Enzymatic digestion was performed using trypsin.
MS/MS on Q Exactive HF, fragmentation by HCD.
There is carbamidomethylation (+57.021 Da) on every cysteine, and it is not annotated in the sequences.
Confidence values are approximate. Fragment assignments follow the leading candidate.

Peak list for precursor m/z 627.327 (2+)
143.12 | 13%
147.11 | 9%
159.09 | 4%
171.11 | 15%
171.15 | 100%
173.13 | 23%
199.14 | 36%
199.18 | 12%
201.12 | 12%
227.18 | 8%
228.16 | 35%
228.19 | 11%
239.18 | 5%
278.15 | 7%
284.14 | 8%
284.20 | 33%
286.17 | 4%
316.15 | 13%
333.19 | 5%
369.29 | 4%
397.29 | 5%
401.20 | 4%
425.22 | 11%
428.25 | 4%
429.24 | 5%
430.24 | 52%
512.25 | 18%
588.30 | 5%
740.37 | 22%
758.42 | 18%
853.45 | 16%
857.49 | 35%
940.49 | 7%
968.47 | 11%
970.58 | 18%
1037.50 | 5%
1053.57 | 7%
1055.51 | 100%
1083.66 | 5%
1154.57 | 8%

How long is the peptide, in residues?
A total of 11 residues.

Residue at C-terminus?
Lysine, symbol K.

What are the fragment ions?
147.11,y1 +K
278.15,y2 +M
425.22,y3 +F
512.25,y4 +S
740.37,y6 +ID
853.45,y7 +L
968.47,y8 +D
1055.51,y9 +S
1154.57,y10 +V
199.14,b2 +VV
286.17,b3 +S
401.20,b4 +D
1037.50,y9-H2O
171.15,a2
199.18,internal LI-CO
227.18,internal LI
316.15,internal SDL

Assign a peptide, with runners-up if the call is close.
VVSDLIDSFMK
Conf.: 0.99
Further peaks fit a co-eluting peptide: GLLIVNTLPWK [z=2] - b2 171.11, b3 284.20, y2 333.19, y3 430.24, y6 758.42, y7 857.49, y9 1083.66